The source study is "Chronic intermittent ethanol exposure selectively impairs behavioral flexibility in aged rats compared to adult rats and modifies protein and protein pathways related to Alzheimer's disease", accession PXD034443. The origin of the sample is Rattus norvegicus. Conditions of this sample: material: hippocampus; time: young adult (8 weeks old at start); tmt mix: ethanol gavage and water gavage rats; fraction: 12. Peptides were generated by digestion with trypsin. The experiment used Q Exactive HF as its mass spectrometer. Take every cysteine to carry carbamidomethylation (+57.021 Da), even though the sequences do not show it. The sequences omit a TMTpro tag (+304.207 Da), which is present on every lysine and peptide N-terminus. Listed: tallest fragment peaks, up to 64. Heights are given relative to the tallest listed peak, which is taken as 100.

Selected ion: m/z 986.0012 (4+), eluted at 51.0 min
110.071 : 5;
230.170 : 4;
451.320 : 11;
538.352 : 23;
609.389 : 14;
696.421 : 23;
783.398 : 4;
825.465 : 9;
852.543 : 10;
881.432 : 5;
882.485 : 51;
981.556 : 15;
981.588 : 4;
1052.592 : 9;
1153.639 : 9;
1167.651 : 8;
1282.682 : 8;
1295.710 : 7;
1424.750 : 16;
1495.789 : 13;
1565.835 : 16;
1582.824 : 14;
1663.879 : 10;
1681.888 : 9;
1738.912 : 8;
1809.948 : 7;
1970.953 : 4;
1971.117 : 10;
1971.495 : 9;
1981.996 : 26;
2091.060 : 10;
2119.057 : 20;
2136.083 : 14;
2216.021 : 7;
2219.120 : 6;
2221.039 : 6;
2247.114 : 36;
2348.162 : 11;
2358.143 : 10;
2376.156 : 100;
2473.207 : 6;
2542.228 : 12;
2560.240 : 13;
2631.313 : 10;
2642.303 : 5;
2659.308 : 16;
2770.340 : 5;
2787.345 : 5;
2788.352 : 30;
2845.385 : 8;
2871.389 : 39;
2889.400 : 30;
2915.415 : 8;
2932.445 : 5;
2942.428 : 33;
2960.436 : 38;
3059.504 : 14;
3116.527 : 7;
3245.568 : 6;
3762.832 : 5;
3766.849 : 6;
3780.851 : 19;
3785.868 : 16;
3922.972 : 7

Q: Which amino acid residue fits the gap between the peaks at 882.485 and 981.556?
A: That is a gap of 99.071, so it matches valine (V) (residue mass 99.068).

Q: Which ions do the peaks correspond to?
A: 110.071 (imm(H)) | 451.320 (y1+) | 538.352 (y2+) | 609.389 (y3+) | 696.421 (y4+) | 783.398 (b10-NH3++) | 825.465 (y5+) | 852.543 (b2+) | 882.485 (y6+) | 981.556 (y7+) | 981.588 (b3+) | 1052.592 (y8+) | 1153.639 (y9+) | 1167.651 (b5+) | 1282.682 (y10+) | 1295.710 (b7+) | 1424.750 (b8+) | 1495.789 (b9+) | 1565.835 (y13+) | 1582.824 (b10+) | 1663.879 (b11-H2O+) | 1681.888 (b11+) | 1738.912 (b12+) | 1809.948 (b13+) | 1981.996 (b15+) | 2091.060 (a16+) | 2119.057 (b16+) | 2219.120 (a17+) | 2247.114 (b17+) | 2348.162 (a18+) | 2358.143 (b18-H2O+) | 2376.156 (b18+) | 2473.207 (b19+) | 2542.228 (b20-H2O+) | 2560.240 (b20+) | 2631.313 (a21+) | 2642.303 (b21-NH3+) | 2659.308 (b21+) | 2770.340 (b22-H2O+) | 2788.352 (b22+) | 2871.389 (b23-H2O+) | 2889.400 (b23+) | 2932.445 (a24+) | 2942.428 (b24-H2O+) | 2960.436 (b24+) | 3059.504 (b25+) | 3116.527 (b26+) | 3245.568 (b27+)

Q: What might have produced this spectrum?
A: KDEGEGAEASVGAGDHQEPSVETAVGESASK (99%)

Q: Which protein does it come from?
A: A-kinase anchor protein 12 (Akap12, Q5QD51), residues 185 to 215.

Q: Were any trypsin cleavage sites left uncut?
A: n = 1; after K1.

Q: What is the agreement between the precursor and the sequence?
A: Compared with the calculated m/z (986.0012), the error amounts to 0.0 ppm.

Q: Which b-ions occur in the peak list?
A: b2, b3, b5, b7, b8, b9, b10, b11, b12, b13, b15, b16, b17, b18, b19, b20, b21, b22, b23, b24, b25, b26 and b27.